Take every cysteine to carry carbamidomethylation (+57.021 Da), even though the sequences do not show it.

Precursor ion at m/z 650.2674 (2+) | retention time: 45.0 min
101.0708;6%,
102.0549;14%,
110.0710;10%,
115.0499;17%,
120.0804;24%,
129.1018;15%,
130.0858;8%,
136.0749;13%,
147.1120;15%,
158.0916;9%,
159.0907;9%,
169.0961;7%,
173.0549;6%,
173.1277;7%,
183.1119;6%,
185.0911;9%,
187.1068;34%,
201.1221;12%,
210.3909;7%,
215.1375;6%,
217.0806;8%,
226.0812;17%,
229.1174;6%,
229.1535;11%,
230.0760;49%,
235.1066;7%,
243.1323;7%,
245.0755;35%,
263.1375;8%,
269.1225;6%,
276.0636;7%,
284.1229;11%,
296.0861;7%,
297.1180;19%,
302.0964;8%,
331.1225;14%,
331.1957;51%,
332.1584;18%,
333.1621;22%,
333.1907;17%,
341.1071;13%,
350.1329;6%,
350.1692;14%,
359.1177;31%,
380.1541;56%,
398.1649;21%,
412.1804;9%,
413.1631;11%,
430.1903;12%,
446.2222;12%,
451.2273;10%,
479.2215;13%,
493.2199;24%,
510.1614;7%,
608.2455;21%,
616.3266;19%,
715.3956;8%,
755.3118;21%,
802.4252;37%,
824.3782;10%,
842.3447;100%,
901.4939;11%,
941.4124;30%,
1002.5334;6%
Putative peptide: GGDEVSFDCWK, 0.99
Share of listed intensity explained: 43%; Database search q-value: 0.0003; Source protein: Beta-hexosaminidase (LOC116287940, A0A6P8HD84); Cleavage: one end was not made by the enzyme; Order taken from the database: none
Annotation:
101.0708;6% none,
102.0549;14% immonium E,
110.0710;10% none,
115.0499;17% b2,
120.0804;24% immonium F,
129.1018;15% y1-H2O,
130.0858;8% y1-NH3,
136.0749;13% none,
147.1120;15% y1,
158.0916;9% none,
159.0907;9% immonium W,
169.0961;7% none,
173.0549;6% none,
173.1277;7% none,
183.1119;6% none,
185.0911;9% none,
187.1068;34% none,
201.1221;12% none,
210.3909;7% none,
215.1375;6% none,
217.0806;8% none,
226.0812;17% none,
229.1174;6% none,
229.1535;11% none,
230.0760;49% b3,
235.1066;7% none,
243.1323;7% none,
245.0755;35% none,
263.1375;8% none,
269.1225;6% none,
276.0636;7% none,
284.1229;11% none,
296.0861;7% none,
297.1180;19% none,
302.0964;8% internal GDE,
331.1225;14% a4,
331.1957;51% none,
332.1584;18% none,
333.1621;22% none,
333.1907;17% y2,
341.1071;13% b4-H2O,
350.1329;6% internal SFD,
350.1692;14% none,
359.1177;31% b4,
380.1541;56% none,
398.1649;21% none,
412.1804;9% none,
413.1631;11% y6-NH3++,
430.1903;12% none,
446.2222;12% none,
451.2273;10% none,
479.2215;13% none,
493.2199;24% y3,
510.1614;7% internal SFDC,
608.2455;21% y4,
616.3266;19% none,
715.3956;8% none,
755.3118;21% y5,
802.4252;37% none,
824.3782;10% none,
842.3447;100% y6,
901.4939;11% none,
941.4124;30% y7,
1002.5334;6% none

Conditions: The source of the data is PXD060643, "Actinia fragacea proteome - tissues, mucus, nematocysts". The sample comes from Actinia fragacea. Experimental condition: extract: SDT buffer protein extract, trypsin digest. Protease for the digest: trypsin. Instrument = Q Exactive HF; fragmentation = HCD.